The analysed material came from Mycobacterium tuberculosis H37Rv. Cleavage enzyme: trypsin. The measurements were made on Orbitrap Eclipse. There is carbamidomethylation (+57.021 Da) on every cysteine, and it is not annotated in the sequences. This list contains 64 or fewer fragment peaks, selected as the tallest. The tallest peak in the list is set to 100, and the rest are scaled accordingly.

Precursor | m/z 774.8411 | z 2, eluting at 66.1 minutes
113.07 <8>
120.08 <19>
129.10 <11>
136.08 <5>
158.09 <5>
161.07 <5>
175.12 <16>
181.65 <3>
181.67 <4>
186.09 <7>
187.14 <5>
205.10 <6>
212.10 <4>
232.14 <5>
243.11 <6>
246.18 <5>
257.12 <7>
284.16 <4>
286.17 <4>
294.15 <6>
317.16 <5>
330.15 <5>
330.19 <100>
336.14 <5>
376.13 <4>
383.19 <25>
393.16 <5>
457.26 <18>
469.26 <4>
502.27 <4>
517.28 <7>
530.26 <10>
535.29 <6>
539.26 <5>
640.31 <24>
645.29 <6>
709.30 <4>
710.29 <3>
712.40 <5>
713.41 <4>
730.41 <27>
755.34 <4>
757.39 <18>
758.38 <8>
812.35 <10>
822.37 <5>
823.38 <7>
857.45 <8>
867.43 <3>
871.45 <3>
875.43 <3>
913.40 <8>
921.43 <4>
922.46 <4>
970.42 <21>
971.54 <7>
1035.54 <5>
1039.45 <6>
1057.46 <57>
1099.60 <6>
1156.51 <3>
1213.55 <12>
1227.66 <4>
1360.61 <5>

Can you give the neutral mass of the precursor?
First m/z − 1.00728, then × 2: 1547.668 Da.

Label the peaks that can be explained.
y1 = 175.12, y2 = 232.14, y5 = 539.26, y6 = 640.31, y7 = 755.34, y8 = 812.35, y9 = 913.40, y10 = 970.42, y11 = 1057.46, y12 = 1156.51, y13 = 1213.55, y14 = 1360.61, b3 = 336.14, b4 = 393.16, y1-NH3 = 158.09, y11-H2O = 1039.45, a2 = 161.07, F immonium = 120.08, Y immonium = 136.08

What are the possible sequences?
  GMFGVSGTGDTSGYGR (99%)

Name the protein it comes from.
NADH-quinone oxidoreductase subunit C (nuoC, P9WJH3), residues 26 to 41.

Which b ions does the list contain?
b3 and b4.